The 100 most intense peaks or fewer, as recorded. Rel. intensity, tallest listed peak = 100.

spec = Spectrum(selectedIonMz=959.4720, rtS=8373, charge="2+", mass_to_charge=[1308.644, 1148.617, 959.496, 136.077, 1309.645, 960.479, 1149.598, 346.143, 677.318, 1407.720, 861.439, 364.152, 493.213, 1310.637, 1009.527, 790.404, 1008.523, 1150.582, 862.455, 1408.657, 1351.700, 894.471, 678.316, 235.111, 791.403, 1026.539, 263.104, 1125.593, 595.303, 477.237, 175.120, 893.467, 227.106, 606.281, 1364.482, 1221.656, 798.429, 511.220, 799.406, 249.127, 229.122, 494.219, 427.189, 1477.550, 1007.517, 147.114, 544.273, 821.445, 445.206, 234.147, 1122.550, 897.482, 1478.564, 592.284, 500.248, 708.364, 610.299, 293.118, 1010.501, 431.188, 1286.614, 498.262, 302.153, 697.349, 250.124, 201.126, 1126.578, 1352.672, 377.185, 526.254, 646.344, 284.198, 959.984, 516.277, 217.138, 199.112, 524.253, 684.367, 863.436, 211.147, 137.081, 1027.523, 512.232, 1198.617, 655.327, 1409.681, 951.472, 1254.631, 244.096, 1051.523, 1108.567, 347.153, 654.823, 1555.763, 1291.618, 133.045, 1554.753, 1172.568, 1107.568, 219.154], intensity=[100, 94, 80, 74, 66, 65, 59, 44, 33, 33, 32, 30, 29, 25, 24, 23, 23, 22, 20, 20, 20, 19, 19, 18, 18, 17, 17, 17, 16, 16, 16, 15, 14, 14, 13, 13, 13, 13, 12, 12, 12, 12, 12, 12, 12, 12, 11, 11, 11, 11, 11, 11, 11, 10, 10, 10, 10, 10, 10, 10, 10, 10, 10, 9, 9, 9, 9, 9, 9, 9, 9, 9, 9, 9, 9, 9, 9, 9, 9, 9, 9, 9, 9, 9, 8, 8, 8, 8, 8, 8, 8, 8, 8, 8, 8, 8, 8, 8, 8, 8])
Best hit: DFTFVC[Carbamidomethyl]PTEIIAFSDR [0.99]
Modifications: carbamidomethylation on C6
Chemical formula: C87H128N20O27S
Theoretical neutral mass: 1916.8979 Da
Precursor error: +16.5 ppm
Intensity explained: 33%
Cleavages seen: 11 of 15
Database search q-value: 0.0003
Source protein: Peroxiredoxin-1 (PRDX1, Q06830)
Residues the ladder does not order: D1-F2, T8-E9, I11-A12, S14-D15
Peak annotations:
  133.045 C(cam) immonium
  175.120 y1+
  235.111 a2+
  263.104 b2+
  346.143 b3-H2O+
  364.152 b3+
  377.185 y3+
  493.213 b4-H2O+
  494.219 b4-H2O+ iso1
  511.220 b4+
  524.253 y4+
  592.284 b5-H2O+
  610.299 b5+
  654.823 y11++
  655.327 y11++ iso1
  708.364 y6+
  821.445 y7+
  1051.523 y9+
  1148.617 y10+
  1291.618 y11-NH3+
  1308.644 y11+
  1309.645 y11+ iso1
  1407.720 y12+
  1554.753 y13+
  1555.763 y13+ iso1

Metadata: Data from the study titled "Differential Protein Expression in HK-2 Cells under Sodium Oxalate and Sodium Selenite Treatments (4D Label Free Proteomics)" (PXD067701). The sample analysed here came from Homo sapiens. Sample details: strain: HK-2; material: cells; treatment: sodium oxalate. Digestion of the proteins employed trypsin. The spectra come from Q Exactive, and fragmentation was by HCD.